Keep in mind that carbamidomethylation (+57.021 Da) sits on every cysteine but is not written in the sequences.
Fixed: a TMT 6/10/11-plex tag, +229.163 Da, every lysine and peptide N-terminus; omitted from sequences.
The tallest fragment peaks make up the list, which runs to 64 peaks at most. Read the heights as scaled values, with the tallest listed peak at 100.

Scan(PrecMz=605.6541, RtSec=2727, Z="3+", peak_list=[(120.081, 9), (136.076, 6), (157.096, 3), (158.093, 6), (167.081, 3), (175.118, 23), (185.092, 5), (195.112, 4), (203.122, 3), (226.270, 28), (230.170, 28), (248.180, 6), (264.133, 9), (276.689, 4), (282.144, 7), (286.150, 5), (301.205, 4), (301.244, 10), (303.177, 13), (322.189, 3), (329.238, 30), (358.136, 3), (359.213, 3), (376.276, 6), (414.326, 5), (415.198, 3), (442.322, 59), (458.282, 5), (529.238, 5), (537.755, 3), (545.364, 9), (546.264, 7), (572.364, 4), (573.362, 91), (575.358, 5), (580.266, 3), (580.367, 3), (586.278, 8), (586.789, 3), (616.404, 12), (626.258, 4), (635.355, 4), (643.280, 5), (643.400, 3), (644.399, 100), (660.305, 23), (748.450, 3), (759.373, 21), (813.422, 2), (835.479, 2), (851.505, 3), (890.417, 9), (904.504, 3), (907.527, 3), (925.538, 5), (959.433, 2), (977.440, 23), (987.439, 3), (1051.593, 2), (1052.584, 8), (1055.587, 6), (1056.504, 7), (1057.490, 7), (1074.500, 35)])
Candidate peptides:
  VLMAPPSMVNNEQR | 0.99
Formula: C74[13C]4H132N21[15N]O23S2 | Mass error: +1.3 ppm | Share of listed intensity explained: 79% | Cleavages seen: 12 of 13 | Protein's organism: Homo sapiens | Measured neutral mass: 1813.940 Da
Peak assignments:
  175.118 y1
  303.177 y2
  546.264 y4
  660.305 y5
  759.373 y6
  890.417 y7
  977.440 y8
  1074.500 y9
  537.755 y9++
  586.278 y10++
  329.238 b1
  442.322 b2
  573.362 b3
  644.399 b4
  925.538 b7
  158.093 y1-NH3
  286.150 y2-NH3
  529.238 y4-NH3
  643.280 y5-NH3
  959.433 y8-H2O
  907.527 b7-H2O
  301.244 a1
  414.326 a2
  545.364 a3
  616.404 a4
  157.096 internal PS-CO
  167.081 internal PS-H2O
  185.092 internal PS
  195.112 internal PP
  264.133 internal PPS-H2O
  282.144 internal PPS
  358.136 internal NNE
  415.198 internal PSMV
  230.170 cleaved tag

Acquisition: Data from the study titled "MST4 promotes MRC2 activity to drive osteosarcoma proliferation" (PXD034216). Organism(s): Homo sapiens. Sample details: strain: SaOS-2; material: osteosarcoma cells; tmt mix: MST4 overexpression and empty vector control, three replicates each. Proteins were subjected to digestion with trypsin. MS2 spectra: HCD, acquired on Orbitrap Fusion.